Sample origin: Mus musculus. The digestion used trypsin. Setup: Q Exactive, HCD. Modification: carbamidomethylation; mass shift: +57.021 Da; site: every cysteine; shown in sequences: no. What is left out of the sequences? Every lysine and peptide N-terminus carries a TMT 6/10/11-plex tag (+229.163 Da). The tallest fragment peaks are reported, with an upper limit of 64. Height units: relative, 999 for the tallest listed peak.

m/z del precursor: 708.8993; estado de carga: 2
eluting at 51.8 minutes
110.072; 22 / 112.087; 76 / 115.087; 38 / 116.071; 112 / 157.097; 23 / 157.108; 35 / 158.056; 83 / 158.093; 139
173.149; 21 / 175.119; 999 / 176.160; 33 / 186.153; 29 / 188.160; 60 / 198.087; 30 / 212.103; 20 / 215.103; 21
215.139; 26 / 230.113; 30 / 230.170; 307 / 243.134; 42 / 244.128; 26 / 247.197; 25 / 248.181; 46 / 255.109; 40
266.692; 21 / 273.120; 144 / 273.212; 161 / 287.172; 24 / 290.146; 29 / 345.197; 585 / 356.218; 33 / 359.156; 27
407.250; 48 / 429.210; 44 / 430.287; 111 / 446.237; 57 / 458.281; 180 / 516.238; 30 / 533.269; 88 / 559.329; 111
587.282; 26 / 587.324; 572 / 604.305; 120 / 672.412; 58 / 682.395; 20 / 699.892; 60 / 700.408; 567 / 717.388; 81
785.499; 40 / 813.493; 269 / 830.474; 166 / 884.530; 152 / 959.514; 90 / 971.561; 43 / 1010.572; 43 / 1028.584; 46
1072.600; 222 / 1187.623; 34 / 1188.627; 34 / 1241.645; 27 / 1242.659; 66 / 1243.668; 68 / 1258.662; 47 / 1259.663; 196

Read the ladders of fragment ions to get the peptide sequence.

The precursor at m/z 708.8993, charge 2+, has a neutral mass of 1415.784 Da.

Starting from water plus a proton (19.018), the y series reads from the C-terminus:
y1 175.119: +156.101 = R
y2 290.146: +115.027 = D
y? 446.237: +156.091 = a gap, perhaps R, or G + V
y? 533.269: +87.032 = S
y? 604.305: +71.036 = A
y? 717.388: +113.083 = L/I
y? 830.474: +113.086 = L/I
y? 959.514: +129.040 = E
y? 1072.600: +113.086 = L/I
Last y ion to MH+: 344.19 = D with the terminal +229.16

The b-ion series, read from the N-terminus, with a start of 1.007 (one proton):
b1 345.197: +344.190 = D with the terminal +229.16
b2 458.281: +113.084 = L/I
b3 587.324: +129.043 = E
b4 700.408: +113.084 = L/I
b5 813.493: +113.085 = L/I
b6 884.530: +71.037 = A
b7 971.561: +87.031 = S
b8 1028.584: +57.023 = G
MH+ - H2O - last b ion: 370.20 = a gap of unknown composition

Across the two ladders, b 1028.584 to the complement of y 290.146: 99.07 = V

The spectrum is assigned to DLELLASGVDR, calculated mass 1415.782 Da. The mass differences alone cannot distinguish L from I.

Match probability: 99%
Matched peaks:
m/z 112.087: R-NH3 immonium
m/z 157.097: int GV
m/z 157.108: y1-H2O
m/z 158.093: y1-NH3
m/z 175.119: y1
m/z 215.103: int VD
m/z 215.139: int LE-CO
m/z 230.170: tag ion
m/z 243.134: int LE
m/z 244.128: int SGV
m/z 273.120: y2-NH3
m/z 290.146: y2
m/z 345.197: b1
m/z 356.218: int LEL
m/z 359.156: int SGVD
m/z 429.210: y4-NH3
m/z 430.287: a2
m/z 446.237: y4
m/z 458.281: b2
m/z 516.238: y5-NH3
m/z 533.269: y5
m/z 559.329: a3
m/z 587.282: y6-NH3
m/z 587.324: b3
m/z 604.305: y6
m/z 672.412: a4
m/z 682.395: b4-H2O
m/z 699.892: precursor-H2O^2
m/z 700.408: b4
m/z 717.388: y7
m/z 785.499: a5
m/z 813.493: b5
m/z 830.474: y8
m/z 884.530: b6
m/z 959.514: y9
m/z 971.561: b7
m/z 1010.572: b8-H2O
m/z 1028.584: b8
m/z 1072.600: y10